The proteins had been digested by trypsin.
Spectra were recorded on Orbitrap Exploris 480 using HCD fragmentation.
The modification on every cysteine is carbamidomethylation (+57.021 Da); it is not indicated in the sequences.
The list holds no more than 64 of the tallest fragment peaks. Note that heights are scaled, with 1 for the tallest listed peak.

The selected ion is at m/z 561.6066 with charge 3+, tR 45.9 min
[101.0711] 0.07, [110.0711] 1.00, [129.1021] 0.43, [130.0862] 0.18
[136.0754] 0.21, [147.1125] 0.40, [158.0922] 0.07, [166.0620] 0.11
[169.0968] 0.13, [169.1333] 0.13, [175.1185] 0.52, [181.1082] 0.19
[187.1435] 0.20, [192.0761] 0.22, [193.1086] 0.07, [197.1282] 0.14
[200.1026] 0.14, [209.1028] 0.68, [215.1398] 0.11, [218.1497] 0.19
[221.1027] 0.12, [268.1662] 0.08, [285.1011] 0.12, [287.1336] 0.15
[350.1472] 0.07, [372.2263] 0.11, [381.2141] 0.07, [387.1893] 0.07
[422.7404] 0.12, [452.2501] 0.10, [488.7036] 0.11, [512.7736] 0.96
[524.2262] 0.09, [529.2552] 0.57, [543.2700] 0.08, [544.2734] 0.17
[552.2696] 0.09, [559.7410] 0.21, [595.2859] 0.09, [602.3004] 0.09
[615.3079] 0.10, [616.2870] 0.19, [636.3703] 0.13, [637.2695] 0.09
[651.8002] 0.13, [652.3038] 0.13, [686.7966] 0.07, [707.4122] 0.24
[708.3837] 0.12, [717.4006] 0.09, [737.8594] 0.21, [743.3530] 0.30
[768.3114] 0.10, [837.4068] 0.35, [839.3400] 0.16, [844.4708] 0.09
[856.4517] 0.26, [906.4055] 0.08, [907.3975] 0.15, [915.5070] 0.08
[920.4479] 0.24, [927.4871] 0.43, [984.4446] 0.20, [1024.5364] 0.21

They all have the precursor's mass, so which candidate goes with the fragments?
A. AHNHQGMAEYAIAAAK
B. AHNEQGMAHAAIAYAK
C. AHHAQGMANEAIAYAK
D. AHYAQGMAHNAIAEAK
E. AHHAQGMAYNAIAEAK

AHNEQGMAHAAIAYAK (B). Ion matches (b and y): 6 for A, 19 for B, 11 for C, 4 for D and 4 for E.

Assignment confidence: very strong
Assignments:
101.0711	imm Q
110.0711	imm H
129.1021	y1-H2O
130.0862	y1-NH3
136.0754	imm Y
147.1125	y1
181.1082	a2
209.1028	b2
218.1497	y2
381.2141	y3
422.7404	y8++
452.2501	y4
488.7036	b9++
524.2262	b10++
559.7410	b11++
616.2870	b12++
636.3703	y6
637.2695	b6
651.8002	b13++
652.3038	b13++ isotope
707.4122	y7
737.8594	y14++
768.3114	b7
839.3400	b8
844.4708	y8
915.5070	y9
Likely interfering peptide: VPALQENPQK (2+, m/z 562.31): b2 197.1282, b3 268.1662, y3 372.2263, y5 615.3079, y7 856.4517, y8 927.4871, y9 1024.5364